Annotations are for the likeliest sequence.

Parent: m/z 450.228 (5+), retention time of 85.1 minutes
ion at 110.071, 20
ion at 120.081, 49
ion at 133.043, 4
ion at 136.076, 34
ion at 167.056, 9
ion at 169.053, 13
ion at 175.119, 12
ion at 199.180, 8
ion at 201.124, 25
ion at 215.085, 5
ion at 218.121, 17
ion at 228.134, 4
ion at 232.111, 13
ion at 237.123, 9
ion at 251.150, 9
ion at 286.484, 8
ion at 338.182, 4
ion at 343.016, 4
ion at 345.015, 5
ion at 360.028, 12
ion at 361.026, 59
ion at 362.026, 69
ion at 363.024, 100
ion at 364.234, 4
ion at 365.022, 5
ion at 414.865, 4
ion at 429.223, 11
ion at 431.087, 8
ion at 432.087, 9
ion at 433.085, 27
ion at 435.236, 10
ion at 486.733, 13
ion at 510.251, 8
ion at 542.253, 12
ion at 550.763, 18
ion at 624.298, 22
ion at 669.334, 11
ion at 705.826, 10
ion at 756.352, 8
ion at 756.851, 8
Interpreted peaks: y1 at 175.119, y2 at 338.182, y3 at 435.236, y3++ at 218.121, y6++ at 429.223, y6+++ at 286.484, y7++ at 486.733, y8++ at 550.763, y9++ at 624.298, y10++ at 705.826, y11++ at 756.352, b4 at 510.251, y8-NH3++ at 542.253, a1 at 133.043, a2 at 232.111, LH internal at 251.150, LHL internal at 364.234, imm(H) at 110.071, imm(F) at 120.081, imm(Y) at 136.076, y11++ 13C at 756.851
Proposed sequence: C[+57.0215]VLHLLTYFQDERHPYR - 99%
Modified residues: carbamidomethylation on C1; Elemental formula: C102H151N29O27S; Calculated monoisotopic mass: 2246.1055 Da; Matched intensity: 43%; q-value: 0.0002; From protein: Nucleoporin NUP188 (Nup188, Q6ZQH8); Protein positions: 139-155; Protein's organism: Mus musculus; Neutral mass: 2246.104 Da; Order not fixed by the main ion series: C1-H4, E12-H14

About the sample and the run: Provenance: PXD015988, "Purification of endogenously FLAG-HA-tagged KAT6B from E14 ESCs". Species of origin: Mus musculus. Sample details: strain: E14 embryonic stem cells; material: nuclear extract; genotype: endogenous N-terminal FLAG-HA-tagged Kat6b; treatment: FLAG affinity purification, bait KAT6B; extract: anti-FLAG pull-down eluate, in-gel trypsin digest. Enzyme: trypsin. Fragmentation was carried out by HCD, with Orbitrap Fusion Lumos as the instrument.